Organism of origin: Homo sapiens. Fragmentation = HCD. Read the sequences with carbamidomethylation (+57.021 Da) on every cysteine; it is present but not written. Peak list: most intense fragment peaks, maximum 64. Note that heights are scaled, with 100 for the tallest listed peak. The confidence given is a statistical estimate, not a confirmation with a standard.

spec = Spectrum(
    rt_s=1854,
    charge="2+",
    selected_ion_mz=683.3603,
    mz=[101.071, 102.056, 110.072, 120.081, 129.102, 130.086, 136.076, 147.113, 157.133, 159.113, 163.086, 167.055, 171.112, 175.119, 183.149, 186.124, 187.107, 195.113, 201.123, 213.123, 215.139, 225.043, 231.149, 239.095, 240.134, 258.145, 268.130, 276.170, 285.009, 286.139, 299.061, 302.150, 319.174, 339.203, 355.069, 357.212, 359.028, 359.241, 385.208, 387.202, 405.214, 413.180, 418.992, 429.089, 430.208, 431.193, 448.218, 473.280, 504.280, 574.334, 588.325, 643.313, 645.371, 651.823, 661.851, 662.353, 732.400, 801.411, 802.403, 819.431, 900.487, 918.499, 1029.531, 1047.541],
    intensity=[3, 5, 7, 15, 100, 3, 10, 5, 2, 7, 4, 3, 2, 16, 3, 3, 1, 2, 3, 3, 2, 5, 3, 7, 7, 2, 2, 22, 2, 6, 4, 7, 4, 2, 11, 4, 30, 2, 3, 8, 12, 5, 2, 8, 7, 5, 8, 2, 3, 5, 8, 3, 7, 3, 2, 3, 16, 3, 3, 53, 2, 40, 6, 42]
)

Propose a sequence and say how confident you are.
[+43.0058]-FKEVSSATNALR (prob. 99%)

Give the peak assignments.
imm. E = 102.056; imm. F = 120.081; int. VS-CO = 159.113; a1 = 163.086; y1 = 175.119; int. VS = 187.107; int. KE-H2O = 240.134; int. KE = 258.145; b2-NH3 = 302.150; b2 = 319.174; int. KEV-H2O = 339.203; int. KEV = 357.212; y3 = 359.241; b3-H2O = 430.208; b3-NH3 = 431.193; b3 = 448.218; y4 = 473.280; y5 = 574.334; y11++ = 588.325; y6 = 645.371; y7 = 732.400; y8-NH3 = 802.403; y8 = 819.431; y9-H2O = 900.487; y9 = 918.499; y10-H2O = 1029.531; y10 = 1047.541